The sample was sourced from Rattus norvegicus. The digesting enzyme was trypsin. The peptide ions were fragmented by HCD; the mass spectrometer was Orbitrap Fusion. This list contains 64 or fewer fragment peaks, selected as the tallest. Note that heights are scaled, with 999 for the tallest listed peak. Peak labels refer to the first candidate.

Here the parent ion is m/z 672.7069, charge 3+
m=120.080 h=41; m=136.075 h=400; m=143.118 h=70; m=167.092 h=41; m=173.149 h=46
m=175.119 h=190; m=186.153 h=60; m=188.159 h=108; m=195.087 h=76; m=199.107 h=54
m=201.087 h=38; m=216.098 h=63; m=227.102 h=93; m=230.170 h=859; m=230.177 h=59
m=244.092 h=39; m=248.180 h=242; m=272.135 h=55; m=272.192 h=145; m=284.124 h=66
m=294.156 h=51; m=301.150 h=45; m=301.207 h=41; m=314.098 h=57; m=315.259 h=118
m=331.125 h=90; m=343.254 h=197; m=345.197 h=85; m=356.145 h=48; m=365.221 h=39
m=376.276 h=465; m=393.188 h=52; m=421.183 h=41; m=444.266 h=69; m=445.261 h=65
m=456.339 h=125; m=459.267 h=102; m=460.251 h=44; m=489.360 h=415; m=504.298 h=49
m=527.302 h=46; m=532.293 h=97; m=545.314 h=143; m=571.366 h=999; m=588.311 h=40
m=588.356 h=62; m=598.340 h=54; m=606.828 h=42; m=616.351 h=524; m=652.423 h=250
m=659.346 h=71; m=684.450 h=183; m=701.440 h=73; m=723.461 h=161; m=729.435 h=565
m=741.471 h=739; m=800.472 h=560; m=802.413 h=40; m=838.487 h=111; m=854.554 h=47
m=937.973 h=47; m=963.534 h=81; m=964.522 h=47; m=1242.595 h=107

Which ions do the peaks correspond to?
376.276: y1; 489.360: y2; 652.423: y3; 723.461: y4; 838.487: y5; 345.197: b1; 444.266: b2; 545.314: b3; 616.351: b4; 729.435: b5; 800.472: b6; 963.534: b7; 598.340: b4-18; 588.356: a4; 701.440: a5; 331.125: int. SQD; 136.075: imm Y; 230.170: whole tag

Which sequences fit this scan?
(+229.16)-DVTALAYSQDAYLK(+229.16)
Confidence in the match: near certain
Next best: none

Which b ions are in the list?
b1, b2, b3, b4, b5, b6 and b7.

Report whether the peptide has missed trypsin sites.
No site was missed.

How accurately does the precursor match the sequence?
The deviation from the calculated m/z of 672.7066 is +0.4 ppm.